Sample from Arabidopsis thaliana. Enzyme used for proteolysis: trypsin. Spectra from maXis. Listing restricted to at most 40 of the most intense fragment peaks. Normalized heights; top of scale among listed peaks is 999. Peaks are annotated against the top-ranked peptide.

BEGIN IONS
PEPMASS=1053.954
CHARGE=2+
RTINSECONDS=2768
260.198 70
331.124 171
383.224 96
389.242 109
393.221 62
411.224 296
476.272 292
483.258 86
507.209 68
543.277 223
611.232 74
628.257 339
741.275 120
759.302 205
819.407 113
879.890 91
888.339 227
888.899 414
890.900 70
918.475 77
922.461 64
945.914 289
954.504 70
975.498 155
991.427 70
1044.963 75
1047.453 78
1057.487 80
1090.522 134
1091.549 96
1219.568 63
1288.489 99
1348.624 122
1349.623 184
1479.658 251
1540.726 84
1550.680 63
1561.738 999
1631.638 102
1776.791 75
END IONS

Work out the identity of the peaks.
260.198 y(2) | 389.242 y(3) | 476.272 y(4) | 819.407 y(7) | 918.475 y(8) | 975.498 y(9) | 1090.522 y(10) | 1219.568 y(11) | 1348.624 y(12) | 1479.658 y(13) | 1550.680 y(14) | 1776.791 y(16) | 888.899 y(16)^2+ | 945.914 y(17)^2+ | 331.124 b(3) | 628.257 b(6) | 759.302 b(7) | 888.339 b(8) | 1288.489 b(12) | 1631.638 b(15) | 879.890 y(16)-H2O^2+ | 611.232 b(6)-NH3 | 741.275 b(7)-H2O | 1044.963 precursor-H2O^2+ | 1349.623 y(12) iso1

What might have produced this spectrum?
SENPEAMEEDGVDEVSEIK 0.99

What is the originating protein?
Cell division control protein 48 homolog A (CDC48A, P54609), residues 718 to 736; the same sequence is also encoded elsewhere (other genes: 1).